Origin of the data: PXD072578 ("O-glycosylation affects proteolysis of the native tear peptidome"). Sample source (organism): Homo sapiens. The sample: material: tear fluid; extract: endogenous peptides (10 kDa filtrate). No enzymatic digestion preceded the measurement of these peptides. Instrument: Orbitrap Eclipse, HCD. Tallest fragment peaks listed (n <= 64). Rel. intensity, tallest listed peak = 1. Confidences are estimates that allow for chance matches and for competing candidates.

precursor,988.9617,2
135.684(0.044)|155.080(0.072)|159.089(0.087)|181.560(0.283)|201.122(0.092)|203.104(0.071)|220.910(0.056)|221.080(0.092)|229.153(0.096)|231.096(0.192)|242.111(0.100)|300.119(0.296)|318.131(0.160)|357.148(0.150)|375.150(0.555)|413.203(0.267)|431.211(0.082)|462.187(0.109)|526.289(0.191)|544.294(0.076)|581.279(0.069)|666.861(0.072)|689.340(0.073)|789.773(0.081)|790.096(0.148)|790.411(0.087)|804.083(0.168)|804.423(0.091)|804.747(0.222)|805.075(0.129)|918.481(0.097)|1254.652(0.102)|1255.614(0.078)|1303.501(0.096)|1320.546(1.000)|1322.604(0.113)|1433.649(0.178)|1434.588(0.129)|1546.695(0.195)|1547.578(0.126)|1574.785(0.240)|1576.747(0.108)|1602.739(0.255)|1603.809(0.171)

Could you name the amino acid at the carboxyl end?
D, that is, aspartate.

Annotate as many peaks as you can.
y2 +SD 221.08 | y4 +PG 375.15 | y5 +S 462.19 | y12 1320.55 | y13 +I 1433.65 | y14 +L 1546.70 | b2 +TE 231.10 | b3 +S 318.13 | b4 +I 431.21 | b5 +L 544.29 | b11 1254.65 | y12-17 1303.50 | b3-18 300.12 | b4-18 413.20 | b5-18 526.29 | a2 203.10 | internal PG 155.08 | internal SI 201.12 | internal SPG 242.11

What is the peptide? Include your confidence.
* TESILIPRQSETC(+57.02)SPGSD | 99%

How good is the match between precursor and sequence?
The calculated m/z is 988.9651, so the error is -3.5 ppm.

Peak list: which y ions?
y2, y4, y5, y12, y13 and y14.

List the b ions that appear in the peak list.
b2, b3, b4, b5 and b11.

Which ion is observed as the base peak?
The peak at m/z 1320.546 comes from y12, that is, the last 12 residues (PRQSETCSPGSD), charge 1+.